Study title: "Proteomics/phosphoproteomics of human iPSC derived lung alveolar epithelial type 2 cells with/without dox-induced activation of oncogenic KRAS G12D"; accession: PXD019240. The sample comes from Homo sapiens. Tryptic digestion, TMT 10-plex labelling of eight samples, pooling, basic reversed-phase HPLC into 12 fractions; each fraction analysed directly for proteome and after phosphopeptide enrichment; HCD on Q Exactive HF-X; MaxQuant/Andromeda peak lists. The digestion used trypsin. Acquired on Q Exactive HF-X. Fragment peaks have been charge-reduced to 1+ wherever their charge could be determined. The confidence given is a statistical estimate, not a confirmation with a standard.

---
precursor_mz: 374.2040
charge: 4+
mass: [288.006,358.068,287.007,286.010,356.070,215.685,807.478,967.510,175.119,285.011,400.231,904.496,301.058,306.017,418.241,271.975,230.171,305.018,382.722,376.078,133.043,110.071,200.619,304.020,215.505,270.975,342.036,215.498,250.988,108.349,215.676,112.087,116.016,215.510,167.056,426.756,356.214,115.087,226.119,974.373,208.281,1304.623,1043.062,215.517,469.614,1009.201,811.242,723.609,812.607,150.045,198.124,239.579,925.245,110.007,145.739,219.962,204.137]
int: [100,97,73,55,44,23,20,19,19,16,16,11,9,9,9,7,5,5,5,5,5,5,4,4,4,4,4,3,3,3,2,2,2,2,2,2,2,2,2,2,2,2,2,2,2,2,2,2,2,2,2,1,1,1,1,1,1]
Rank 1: (tmt)-SRPHGAC(cam)VPQR (confidence 90%)
Modifications: a TMT 6/10/11-plex tag on the N-terminus and carbamidomethylation on C7 | Elemental formula: C59[13C]4H105N22[15N]O17S | Theoretical neutral mass: 1492.7884 Da | Precursor mass error: -1.0 ppm | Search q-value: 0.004 | Taxon: Homo sapiens | Neutral mass: 1492.787 Da
Explained peaks:
m/z 175.12: y1
m/z 400.23: y3
m/z 418.24: b6^2+
m/z 230.17: tag ion
m/z 382.72: b5^2+
m/z 133.04: immonium C(cam)
m/z 110.07: immonium H
m/z 200.62: y3^2+
m/z 112.09: immonium R-NH3